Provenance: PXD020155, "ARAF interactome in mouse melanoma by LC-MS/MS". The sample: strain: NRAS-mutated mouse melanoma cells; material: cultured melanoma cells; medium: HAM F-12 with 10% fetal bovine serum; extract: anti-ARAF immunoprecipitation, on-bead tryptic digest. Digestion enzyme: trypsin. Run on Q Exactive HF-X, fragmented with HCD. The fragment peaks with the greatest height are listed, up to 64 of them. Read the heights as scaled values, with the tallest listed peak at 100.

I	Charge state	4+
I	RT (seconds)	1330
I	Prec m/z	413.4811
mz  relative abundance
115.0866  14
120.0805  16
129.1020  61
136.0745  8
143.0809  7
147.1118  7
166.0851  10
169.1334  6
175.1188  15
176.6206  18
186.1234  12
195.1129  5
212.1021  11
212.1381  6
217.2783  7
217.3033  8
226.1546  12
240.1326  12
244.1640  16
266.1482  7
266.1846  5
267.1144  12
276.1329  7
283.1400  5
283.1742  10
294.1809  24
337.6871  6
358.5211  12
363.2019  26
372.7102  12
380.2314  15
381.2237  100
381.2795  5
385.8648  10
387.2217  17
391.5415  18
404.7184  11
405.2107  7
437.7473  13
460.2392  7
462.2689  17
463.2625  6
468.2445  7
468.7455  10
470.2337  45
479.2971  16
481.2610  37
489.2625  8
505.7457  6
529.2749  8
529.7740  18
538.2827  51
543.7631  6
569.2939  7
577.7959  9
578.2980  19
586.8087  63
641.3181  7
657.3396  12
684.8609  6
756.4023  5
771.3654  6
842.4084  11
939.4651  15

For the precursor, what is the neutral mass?
1649.895 Da, the result of (m/z minus 1.00728) times 4.

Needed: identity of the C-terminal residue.
Arginine (R)

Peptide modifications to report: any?
Nope.

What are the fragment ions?
175.1188: y1+ +R
337.6871: y6++
387.2217: y7++ +V
437.7473: y8++ +T
481.2610: y9++ +S
538.2827: y10++ +N
586.8087: y11++ +P
391.5415: y11+++
489.2625: y14+++ +PPV
186.1234: b2+ +GK
283.1742: b3+ +P
380.2314: b4+ +P
479.2971: b5+ +V
657.3396: y6-NH3+
756.4023: y7-NH3+
529.2749: y10-H2O++
529.7740: y10-NH3++
578.2980: y11-NH3++
266.1482: b3-NH3+
363.2019: b4-NH3+
462.2689: b5-NH3+
195.1129: internal PP
212.1021: internal PN
226.1546: internal KP
294.1809: internal PPV

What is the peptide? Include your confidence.
GKPPVPNSTVSARGQR [0.99]

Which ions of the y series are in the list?
y1, y6, y7, y8, y9, y10, y11 and y14.

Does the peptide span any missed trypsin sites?
1, after R13.

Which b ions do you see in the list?
b2, b3, b4 and b5.

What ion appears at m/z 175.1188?
m/z 175.1188 is due to y1+, that is, the last residue (R), charge 1+.